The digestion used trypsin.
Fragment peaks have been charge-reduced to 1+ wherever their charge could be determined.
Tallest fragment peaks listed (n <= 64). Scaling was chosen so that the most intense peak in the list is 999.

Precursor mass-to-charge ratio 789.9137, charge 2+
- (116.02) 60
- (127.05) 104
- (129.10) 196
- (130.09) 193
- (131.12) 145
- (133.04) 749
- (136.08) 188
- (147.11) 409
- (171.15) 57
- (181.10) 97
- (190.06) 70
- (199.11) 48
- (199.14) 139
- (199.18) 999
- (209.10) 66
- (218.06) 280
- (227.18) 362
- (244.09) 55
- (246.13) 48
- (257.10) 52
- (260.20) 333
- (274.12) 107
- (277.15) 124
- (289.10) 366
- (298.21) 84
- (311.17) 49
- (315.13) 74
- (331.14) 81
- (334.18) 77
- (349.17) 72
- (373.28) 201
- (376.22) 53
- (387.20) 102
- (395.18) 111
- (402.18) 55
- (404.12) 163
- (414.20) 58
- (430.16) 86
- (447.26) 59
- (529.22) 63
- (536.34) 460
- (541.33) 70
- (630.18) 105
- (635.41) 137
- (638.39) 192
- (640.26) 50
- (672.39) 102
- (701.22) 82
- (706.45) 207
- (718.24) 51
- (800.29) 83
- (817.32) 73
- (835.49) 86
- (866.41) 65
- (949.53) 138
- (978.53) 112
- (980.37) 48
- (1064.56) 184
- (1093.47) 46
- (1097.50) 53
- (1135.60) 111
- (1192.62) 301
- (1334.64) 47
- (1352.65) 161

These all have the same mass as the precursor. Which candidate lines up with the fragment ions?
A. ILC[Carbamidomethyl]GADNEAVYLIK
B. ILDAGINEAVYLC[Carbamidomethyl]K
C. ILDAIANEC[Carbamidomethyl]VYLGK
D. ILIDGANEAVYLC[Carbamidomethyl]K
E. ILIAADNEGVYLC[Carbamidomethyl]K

A. Ion matches (b and y): 14 for A, 3 for B, 3 for C, 3 for D and 4 for E.

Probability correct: 0.99
Labelled peaks:
147.11: y1 +K
260.20: y2 +I
373.28: y3 +L
536.34: y4 +Y
635.41: y5 +V
706.45: y6 +A
835.49: y7 +E
949.53: y8 +N
1064.56: y9 +D
1135.60: y10 +A
1192.62: y11 +G
1352.65: y12 +C[Carbamidomethyl]
227.18: b2 +IL
387.20: b3 +C[Carbamidomethyl]
129.10: y1-18
130.09: y1-17
1334.64: y12-18
199.18: a2
190.06: internal-C[Carbamidomethyl]G-28
218.06: internal-C[Carbamidomethyl]G
244.09: internal-NE
246.13: internal-LC[Carbamidomethyl]-28
274.12: internal-LC[Carbamidomethyl]
277.15: internal-YL
289.10: internal-C[Carbamidomethyl]GA
315.13: internal-NEA
331.14: internal-LC[Carbamidomethyl]G
334.18: internal-AVY
376.22: internal-VYL
402.18: internal-LC[Carbamidomethyl]GA
404.12: internal-C[Carbamidomethyl]GAD
414.20: internal-NEAV
430.16: internal-ADNE
447.26: internal-AVYL
133.04: imm C(cam)
136.08: imm Y